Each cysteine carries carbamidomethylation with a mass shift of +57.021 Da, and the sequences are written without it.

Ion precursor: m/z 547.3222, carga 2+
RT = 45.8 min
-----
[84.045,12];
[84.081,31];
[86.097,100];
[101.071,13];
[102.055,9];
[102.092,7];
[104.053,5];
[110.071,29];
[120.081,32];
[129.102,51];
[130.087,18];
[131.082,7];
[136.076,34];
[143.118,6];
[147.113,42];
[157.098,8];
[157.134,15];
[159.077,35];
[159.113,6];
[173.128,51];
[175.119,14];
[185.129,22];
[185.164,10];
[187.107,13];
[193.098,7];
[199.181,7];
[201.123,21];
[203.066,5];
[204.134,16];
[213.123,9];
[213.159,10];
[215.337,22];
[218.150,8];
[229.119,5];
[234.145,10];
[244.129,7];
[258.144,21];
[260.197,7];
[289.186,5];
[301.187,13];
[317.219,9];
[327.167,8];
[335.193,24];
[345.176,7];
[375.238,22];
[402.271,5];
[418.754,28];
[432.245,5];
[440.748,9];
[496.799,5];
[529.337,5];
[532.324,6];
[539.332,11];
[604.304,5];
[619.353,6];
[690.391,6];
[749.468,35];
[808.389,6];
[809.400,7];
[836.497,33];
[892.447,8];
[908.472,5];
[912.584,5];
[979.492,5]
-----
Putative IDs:
#1 TGVSPLHLAAK | 99%
Intensity explained: 59%
Bonds covered: 9 of 10
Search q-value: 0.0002
Precursor neutral mass: 1092.630 Da
Residues the ladder does not order: P5-L6
Fragment ions: imm. K-NH3 at 84.081 | imm. L/I at 86.097 | imm. H at 110.071 | y1-H2O at 129.102 | y1-NH3 at 130.087 | a2 at 131.082 | y1 at 147.113 | internal-GV at 157.098 | internal-LA-CO at 157.134 | b2 at 159.077 | internal-VS-CO at 159.113 | internal-LA at 185.129 | internal-VS at 187.107 | y2-NH3 at 201.123 | y2 at 218.150 | internal-GVS at 244.129 | b3 at 258.144 | y3 at 289.186 | b4-H2O at 327.167 | b4 at 345.176 | y7²⁺ at 375.238 | y4 at 402.271 | y8²⁺ at 418.754 | y10²⁺ at 496.799 | internal-PLHLA at 532.324 | y5 at 539.332 | y7 at 749.468 | y8 at 836.497

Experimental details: Digest: trypsin. Instrument and fragmentation method: Q Exactive HF-X, HCD.